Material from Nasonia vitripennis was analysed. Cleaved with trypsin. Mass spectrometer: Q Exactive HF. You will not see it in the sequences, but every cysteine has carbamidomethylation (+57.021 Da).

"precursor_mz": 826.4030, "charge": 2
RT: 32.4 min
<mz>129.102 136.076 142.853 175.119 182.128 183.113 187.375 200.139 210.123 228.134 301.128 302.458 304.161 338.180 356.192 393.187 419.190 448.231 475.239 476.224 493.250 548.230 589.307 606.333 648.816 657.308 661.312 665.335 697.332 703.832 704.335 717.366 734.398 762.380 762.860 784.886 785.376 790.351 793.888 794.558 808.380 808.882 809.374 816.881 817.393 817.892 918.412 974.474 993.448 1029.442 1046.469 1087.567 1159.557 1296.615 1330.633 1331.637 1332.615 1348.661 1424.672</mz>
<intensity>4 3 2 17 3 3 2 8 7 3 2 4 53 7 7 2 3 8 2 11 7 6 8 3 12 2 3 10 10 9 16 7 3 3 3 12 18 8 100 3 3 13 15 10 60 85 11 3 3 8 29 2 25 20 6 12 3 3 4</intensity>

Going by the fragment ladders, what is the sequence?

Precursor record: m/z 826.4030 | charge 2+ | neutral mass 1650.791 Da.

From the C-terminus, the y series, with water plus one proton (19.018) as its origin:
y1 175.119: +156.101 = R
y2 304.161: +129.042 = E
y3 419.190: +115.029 = D
y4 548.230: +129.040 = E
y5 661.312: +113.082 = L/I
y6 790.351: +129.039 = E
y7 918.412: +128.061 = Q
y8 1046.469: +128.057 = Q
y9 1159.557: +113.088 = L/I
y10 1296.615: +137.058 = H
y11 1424.672: +128.057 = Q
Between the last y ion and the whole peptide (MH+): 227.13 = possibly A + R, or L/I + N, or Q + V (order not shown)

From the N-terminus, the b series, with one proton (1.007) as its origin:
b2 228.134: +227.127 = possibly A + R, or L/I + N, or Q + V (order not shown)
b3 356.192: +128.058 = Q
b4 493.250: +137.058 = H
b5 606.333: +113.083 = L/I
b6 734.398: +128.065 = Q
b? 1348.661: +614.263 = a stretch that the mass alone does not identify
Step from the final b ion to the whole peptide (MH+ - H2O): 285.13 = possibly E + R (order not shown)

That gives {227.127}QHLQQELEDER; these steps do not settle the rest. L = Leu or Ile.

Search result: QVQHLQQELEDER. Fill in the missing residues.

QV weighs 227.127, for the gap of 227.127.
The peptide's calculated mass is 1650.796 Da.

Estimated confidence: 99%
Fragment assignments: {"y1": 175.119, "y2": 304.161, "y3": 419.190, "y4": 548.230, "y5": 661.312, "y6": 790.351, "y7": 918.412, "y8": 1046.469, "y9": 1159.557, "y10": 1296.615, "y10 2+": 648.816, "y11": 1424.672, "y12 2+": 762.380, "b2": 228.134, "b3": 356.192, "b4": 493.250, "b5": 606.333, "b6": 734.398, "b11": 1348.661, "y8-NH3": 1029.442, "y11-H2O 2+": 703.832, "y11-NH3 2+": 704.335, "b2-H2O": 210.123, "b3-H2O": 338.180, "b4-H2O": 475.239, "b4-NH3": 476.224, "b5-NH3": 589.307, "b6-NH3": 717.366, "b8-NH3": 974.474, "b11-H2O": 1330.633, "a2": 200.139, "parent-H2O 2+": 817.393, "parent-NH3 2+": 817.892}